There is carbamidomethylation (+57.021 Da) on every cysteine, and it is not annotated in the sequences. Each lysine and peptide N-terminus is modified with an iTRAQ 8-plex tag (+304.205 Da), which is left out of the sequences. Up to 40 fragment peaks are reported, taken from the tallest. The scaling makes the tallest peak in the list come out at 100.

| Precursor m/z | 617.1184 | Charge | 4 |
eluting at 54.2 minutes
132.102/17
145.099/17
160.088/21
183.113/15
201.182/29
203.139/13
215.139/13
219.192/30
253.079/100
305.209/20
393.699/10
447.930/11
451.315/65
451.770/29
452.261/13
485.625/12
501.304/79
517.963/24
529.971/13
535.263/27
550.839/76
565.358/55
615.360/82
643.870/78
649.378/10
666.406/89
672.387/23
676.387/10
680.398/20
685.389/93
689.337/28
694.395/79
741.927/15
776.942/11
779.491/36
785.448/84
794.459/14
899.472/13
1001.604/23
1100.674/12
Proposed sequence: RIEQAVVEGTISVLTNK, 0.99
Mods: only the fixed ones | Calculated monoisotopic mass: 2464.4474 Da | Precursor error: -1.2 ppm | Share of listed intensity explained: 66% | Neutral mass: 2464.444 Da
Annotation:
- internal-TI, 215.139
- y_1, 451.315
- b_5²⁺, 451.770
- b_6²⁺, 501.304
- b_7²⁺, 550.839
- y_2, 565.358
- b_8²⁺, 615.360
- b_9²⁺, 643.870
- y_3-NH3, 649.378
- y_3, 666.406
- b_10-H2O²⁺, 685.389
- b_10²⁺, 694.395
- b_11-H2O²⁺, 741.927
- y_4, 779.491
- b_12-H2O²⁺, 785.448
- b_12²⁺, 794.459
- b_6, 1001.604
- b_7, 1100.674

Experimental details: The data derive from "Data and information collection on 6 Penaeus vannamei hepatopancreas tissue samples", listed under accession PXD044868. The sample comes from Penaeus vannamei. Recorded for this sample: material: hepatopancreas; treatment: white spot syndrome virus infection; time: 12 h post infection. enzyme=trypsin. The mass spectrometer used for acquisition was Q Exactive HF.